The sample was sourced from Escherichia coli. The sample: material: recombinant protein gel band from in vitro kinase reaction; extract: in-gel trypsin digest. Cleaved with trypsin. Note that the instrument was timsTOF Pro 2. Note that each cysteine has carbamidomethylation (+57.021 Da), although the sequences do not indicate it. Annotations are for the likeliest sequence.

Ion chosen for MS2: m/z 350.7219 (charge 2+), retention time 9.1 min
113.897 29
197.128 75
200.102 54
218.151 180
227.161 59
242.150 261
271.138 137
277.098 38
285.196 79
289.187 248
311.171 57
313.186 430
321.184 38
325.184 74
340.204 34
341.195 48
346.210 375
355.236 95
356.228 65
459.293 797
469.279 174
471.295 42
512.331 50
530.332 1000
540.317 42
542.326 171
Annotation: 218.151 is y2; 346.210 is y3; 459.293 is y4; 530.332 is y5; 242.150 is b3; 355.236 is b4; 200.102 is int(QA); 313.186 is int(ALQ)
Match: AVALQAK (0.90)
Monoisotopic mass: 699.4279 Da; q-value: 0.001; Protein match: Anaerobic sulfatase-maturating enzyme homolog AslB (aslB, P25550); Position in protein: 87-93; Organism: Escherichia coli; Residues the ladder does not order: A1-V2, A6-K7